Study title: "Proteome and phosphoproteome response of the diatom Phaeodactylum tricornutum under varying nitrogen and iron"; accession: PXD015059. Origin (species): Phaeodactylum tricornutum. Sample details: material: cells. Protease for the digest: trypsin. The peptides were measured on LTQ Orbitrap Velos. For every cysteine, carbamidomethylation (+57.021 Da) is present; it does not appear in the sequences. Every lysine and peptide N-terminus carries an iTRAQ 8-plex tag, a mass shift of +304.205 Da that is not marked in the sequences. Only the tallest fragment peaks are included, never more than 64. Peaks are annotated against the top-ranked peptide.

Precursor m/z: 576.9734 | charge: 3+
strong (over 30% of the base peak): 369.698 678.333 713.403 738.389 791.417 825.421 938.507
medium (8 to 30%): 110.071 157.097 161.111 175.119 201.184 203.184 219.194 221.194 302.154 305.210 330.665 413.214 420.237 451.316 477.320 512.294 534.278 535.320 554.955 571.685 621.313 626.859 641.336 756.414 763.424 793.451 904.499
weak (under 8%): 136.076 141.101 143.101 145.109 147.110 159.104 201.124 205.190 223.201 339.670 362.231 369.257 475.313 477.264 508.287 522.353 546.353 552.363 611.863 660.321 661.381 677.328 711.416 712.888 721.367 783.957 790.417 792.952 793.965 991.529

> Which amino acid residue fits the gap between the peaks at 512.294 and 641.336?
For a gap of 129.042, the match is glutamate (E), with residue mass 129.043.

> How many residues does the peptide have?
The peptide has 13 residues.

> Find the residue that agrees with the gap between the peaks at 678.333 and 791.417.
The two peaks differ by 113.084; this matches leucine or isoleucine (L/I), residue mass 113.084.

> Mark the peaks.
110.071 immonium H
175.119 y1
201.124 int. LS
305.210 cleaved tag
369.698 y6(2+)
413.214 y7(2+)
420.237 b1
512.294 y4
534.278 b2
621.313 b3
641.336 y5
660.321 b4-H2O
678.333 b4
721.367 b11(2+)
738.389 y6
763.424 a5
791.417 b5
825.421 y7
904.499 b6
938.507 y8
991.529 b7

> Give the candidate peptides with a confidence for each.
#1 DNSGLLSPESHLR (firm, 99%)